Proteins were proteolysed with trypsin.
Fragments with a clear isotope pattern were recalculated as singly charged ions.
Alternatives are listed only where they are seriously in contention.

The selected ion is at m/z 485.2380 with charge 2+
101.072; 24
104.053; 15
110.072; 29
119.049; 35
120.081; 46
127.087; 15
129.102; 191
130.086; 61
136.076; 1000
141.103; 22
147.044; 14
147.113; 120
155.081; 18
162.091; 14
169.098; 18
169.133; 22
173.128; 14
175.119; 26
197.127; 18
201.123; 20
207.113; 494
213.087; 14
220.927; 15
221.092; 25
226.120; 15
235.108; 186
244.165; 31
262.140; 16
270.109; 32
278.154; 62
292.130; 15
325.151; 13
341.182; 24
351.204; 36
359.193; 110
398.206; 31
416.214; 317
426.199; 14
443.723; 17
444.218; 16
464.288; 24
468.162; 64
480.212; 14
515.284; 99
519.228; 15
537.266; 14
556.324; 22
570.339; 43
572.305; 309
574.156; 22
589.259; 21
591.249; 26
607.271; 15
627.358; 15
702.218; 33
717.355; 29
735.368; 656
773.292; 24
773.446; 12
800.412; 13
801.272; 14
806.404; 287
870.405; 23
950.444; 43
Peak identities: int(GP-CO) at 127.09 | y1-H2O at 129.10 | y1-NH3 at 130.09 | immonium Y at 136.08 | y1 at 147.11 | int(GP) at 155.08 | a2 at 207.11 | int(PD) at 213.09 | int(YG) at 221.09 | b2 at 235.11 | y2 at 262.14 | int(GPD) at 270.11 | int(AYG) at 292.13 | y3-H2O at 341.18 | y3 at 359.19 | y4-H2O at 398.21 | y4 at 416.21 | y5 at 515.28 | y6 at 572.31 | y7-H2O at 717.36 | y7 at 735.37 | y8 at 806.40
Proposed peptide: YAYGVGPDK
Confidence: near certain
Could also be: n/a
Modifications: none | Chemical formula: C45H64N10O14 | Precursor error: +1.1 ppm | Intensity explained: 80% | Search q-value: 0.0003 | Measured neutral mass: 968.461 Da